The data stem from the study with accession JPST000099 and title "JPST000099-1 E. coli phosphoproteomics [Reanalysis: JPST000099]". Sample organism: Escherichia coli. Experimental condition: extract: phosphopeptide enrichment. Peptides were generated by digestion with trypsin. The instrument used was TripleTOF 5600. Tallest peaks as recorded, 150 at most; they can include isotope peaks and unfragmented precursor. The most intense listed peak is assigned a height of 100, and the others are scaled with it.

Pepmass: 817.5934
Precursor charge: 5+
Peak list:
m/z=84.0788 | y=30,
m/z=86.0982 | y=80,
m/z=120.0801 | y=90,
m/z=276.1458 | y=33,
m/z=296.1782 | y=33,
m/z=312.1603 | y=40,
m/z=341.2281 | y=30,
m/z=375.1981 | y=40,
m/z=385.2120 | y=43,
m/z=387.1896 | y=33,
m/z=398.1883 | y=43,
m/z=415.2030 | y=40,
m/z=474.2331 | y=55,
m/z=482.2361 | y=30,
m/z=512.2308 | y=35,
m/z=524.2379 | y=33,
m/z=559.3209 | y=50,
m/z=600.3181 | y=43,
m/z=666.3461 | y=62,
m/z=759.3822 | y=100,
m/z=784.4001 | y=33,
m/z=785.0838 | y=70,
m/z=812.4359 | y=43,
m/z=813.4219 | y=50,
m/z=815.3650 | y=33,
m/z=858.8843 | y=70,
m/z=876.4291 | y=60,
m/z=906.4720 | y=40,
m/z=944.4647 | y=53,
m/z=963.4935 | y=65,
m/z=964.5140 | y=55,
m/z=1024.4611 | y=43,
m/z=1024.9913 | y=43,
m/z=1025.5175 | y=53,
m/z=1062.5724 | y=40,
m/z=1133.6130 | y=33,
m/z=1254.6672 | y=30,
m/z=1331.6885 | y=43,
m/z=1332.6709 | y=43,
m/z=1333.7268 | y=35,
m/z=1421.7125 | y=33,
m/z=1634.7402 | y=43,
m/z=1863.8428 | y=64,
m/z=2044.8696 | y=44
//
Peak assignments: 375.1981 is y3 +NNK, 559.3209 is y5 +AL, 906.4720 is y8 +FAE, 963.4935 is y9 +G, 1062.5724 is y10 +V, 1133.6130 is y11 +A, 1331.6885 is y13 +PT, 666.3461 is y13++, 1025.5175 is b10, 858.8843 is b15++, 1863.8428 is b16 +F, 1024.4611 is b18++ +LA, 482.2361 is b5-H2O, 474.2331 is FQPT internal, 86.0982 is immonium L/I, 120.0801 is immonium F
Peptide matches:
- AADNKKPVNSWTC[Carbamidomethyl]EDFLAVDESFQPTAVGFAEALNNK [fairly confident, 90%]
Modified residues: carbamidomethylation on C13
Calculated monoisotopic mass: 4082.9320 Da
Backbone bonds with an ion: 11 of 36
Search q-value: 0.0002
From protein: Acid stress chaperone HdeA (hdeA, P0AET0)
Protein positions: 27-63
Species: Escherichia coli